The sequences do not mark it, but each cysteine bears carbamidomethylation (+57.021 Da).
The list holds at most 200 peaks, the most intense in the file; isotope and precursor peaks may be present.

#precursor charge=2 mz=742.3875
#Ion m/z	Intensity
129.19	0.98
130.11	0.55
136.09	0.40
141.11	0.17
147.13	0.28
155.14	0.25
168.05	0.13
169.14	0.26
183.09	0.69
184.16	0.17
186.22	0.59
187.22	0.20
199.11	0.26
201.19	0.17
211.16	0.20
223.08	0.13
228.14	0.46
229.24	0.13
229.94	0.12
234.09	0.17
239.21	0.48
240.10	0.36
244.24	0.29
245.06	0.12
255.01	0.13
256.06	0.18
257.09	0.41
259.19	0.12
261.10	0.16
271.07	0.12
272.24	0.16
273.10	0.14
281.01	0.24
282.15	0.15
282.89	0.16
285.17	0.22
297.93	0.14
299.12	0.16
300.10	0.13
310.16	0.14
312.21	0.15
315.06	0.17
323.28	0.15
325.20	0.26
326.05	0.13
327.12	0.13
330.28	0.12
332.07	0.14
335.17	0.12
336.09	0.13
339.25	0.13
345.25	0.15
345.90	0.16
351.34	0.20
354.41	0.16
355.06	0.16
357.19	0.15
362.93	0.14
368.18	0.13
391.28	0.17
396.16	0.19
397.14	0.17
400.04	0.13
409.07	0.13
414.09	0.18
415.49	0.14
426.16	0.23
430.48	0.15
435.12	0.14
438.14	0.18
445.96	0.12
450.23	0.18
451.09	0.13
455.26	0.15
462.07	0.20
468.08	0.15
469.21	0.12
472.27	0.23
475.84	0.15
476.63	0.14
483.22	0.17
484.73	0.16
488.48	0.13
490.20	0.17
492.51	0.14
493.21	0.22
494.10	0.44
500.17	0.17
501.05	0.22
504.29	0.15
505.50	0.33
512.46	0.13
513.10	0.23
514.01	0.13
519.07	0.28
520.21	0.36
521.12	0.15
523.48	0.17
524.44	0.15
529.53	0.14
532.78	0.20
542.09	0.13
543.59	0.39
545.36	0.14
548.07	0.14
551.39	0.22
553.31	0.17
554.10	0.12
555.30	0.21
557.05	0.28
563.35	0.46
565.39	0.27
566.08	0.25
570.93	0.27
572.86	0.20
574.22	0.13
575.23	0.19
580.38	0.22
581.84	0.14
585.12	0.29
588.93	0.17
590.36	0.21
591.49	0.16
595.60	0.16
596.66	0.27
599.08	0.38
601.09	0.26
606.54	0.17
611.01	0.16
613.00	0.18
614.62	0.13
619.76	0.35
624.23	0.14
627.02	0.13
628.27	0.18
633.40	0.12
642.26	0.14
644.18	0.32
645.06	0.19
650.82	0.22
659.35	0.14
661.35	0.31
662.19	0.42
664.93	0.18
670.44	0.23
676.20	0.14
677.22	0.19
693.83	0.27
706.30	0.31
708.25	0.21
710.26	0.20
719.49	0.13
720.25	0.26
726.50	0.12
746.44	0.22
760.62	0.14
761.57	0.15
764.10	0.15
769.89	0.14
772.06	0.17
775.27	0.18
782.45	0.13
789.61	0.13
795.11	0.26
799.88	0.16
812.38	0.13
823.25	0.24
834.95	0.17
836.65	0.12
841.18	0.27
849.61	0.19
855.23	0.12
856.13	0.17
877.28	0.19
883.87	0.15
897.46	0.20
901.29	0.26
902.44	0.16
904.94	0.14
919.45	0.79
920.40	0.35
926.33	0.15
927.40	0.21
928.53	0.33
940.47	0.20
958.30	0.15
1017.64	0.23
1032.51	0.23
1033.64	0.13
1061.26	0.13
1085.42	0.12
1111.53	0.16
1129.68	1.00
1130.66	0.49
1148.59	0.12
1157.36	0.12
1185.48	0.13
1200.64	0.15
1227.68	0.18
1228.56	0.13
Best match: GKAPIGTVVS[+79.9663]PYSK - 99%
Elemental formula: C64H107N16O22P; Matched intensity: 14%; Cleavages seen: 5 of 13; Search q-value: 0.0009; Observed mass: 1482.760 Da; Residues whose order the peaks leave open: G1-K2, I5-V9, S10-S13
Peaks accounted for: {"129.19": "y1-H2O", "136.09": "Imm-Y", "147.13": "y1", "169.14": "b2-NH3", "186.22": "b2", "239.21": "b3-H2O", "257.09": "b3", "563.35": "y5-H3PO4", "661.35": "y5", "1129.68": "y11-H3PO4", "1130.66": "y10", "1227.68": "y11", "1228.56": "y11 M+1"}

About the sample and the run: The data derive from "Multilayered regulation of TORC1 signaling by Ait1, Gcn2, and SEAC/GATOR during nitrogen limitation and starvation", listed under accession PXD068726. In terms of species, the sample is from Saccharomyces cerevisiae. Cleavage enzyme: trypsin. What were the spectra measured on? Orbitrap Fusion Lumos. Low-resolution MS/MS; allow 0.5 m/z on fragment masses.